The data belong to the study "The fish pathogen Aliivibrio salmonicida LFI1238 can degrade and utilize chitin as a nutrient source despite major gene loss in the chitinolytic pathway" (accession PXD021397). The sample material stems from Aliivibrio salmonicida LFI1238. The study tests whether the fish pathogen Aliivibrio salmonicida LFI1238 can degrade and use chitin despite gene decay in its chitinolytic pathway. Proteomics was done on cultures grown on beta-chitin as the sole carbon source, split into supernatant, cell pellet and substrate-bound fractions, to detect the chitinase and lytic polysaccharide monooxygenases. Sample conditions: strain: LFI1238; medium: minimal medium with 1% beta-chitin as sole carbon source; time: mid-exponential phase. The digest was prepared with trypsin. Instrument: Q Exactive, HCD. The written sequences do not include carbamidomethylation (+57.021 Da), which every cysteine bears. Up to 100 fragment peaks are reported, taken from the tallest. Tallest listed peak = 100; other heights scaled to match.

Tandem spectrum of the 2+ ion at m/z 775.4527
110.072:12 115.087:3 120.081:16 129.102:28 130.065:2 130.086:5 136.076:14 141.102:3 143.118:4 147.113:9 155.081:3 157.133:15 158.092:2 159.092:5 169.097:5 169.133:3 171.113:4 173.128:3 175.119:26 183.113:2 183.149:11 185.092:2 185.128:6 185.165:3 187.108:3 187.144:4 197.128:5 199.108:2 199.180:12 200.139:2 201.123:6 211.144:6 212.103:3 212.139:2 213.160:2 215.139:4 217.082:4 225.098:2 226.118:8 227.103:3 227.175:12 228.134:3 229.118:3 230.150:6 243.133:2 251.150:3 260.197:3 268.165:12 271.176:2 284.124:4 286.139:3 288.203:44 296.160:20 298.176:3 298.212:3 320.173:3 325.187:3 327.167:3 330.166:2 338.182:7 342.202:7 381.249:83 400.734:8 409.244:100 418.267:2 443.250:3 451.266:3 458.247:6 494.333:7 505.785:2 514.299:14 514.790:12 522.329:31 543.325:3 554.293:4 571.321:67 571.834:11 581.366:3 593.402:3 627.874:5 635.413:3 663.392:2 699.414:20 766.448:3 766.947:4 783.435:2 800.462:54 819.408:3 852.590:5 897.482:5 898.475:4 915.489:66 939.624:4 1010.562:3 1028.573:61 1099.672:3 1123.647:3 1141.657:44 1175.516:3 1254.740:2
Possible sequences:
1. [-17.0265]-QLAILLDTKGPEIR (secure)
Elemental formula: C70H120N18O21
Monoisotopic mass: 1548.8875 Da
Mass error: +2.1 ppm
Explained intensity: 77%
Source protein: Pyruvate kinase (pykF, B6EM22)
Species: Aliivibrio salmonicida
What each peak is: 175.119 is y1, 288.203 is y2, 514.299 is y4, 571.321 is y5, 699.414 is y6, 800.462 is y7, 400.734 is y7^2+, 915.489 is y8, 458.247 is y8^2+, 1028.573 is y9, 514.790 is y9^2+, 1141.657 is y10, 1254.740 is y11, 627.874 is y11^2+, 663.392 is y12^2+, 296.160 is b3, 409.244 is b4, 522.329 is b5, 635.413 is b6, 158.092 is y1-NH3, 271.176 is y2-NH3, 554.293 is y5-NH3, 783.435 is y7-NH3, 897.482 is y8-H2O, 1010.562 is y9-H2O, 505.785 is y9-H2O^2+, 1123.647 is y10-H2O, 197.128 is a2, 268.165 is a3, 381.249 is a4, 494.333 is a5, 766.448 is precursor-H2O^2+, 155.081 is internal GP, 157.133 is internal LA-CO, 185.128 is internal LA, 199.108 is internal PE-CO, 199.180 is internal IL-CO, 201.123 is internal LD-CO, 212.139 is internal TK-H2O, 215.139 is internal EI-CO, 217.082 is internal DT, 227.103 is internal PE, 227.175 is internal IL, 229.118 is internal LD, 230.150 is internal TK, 243.133 is internal EI, 284.124 is internal GPE, 298.212 is internal LAI, 330.166 is internal LDT, 342.202 is internal LLD, 443.250 is internal LLDT, 766.947 is precursor-H2O^2+ 13C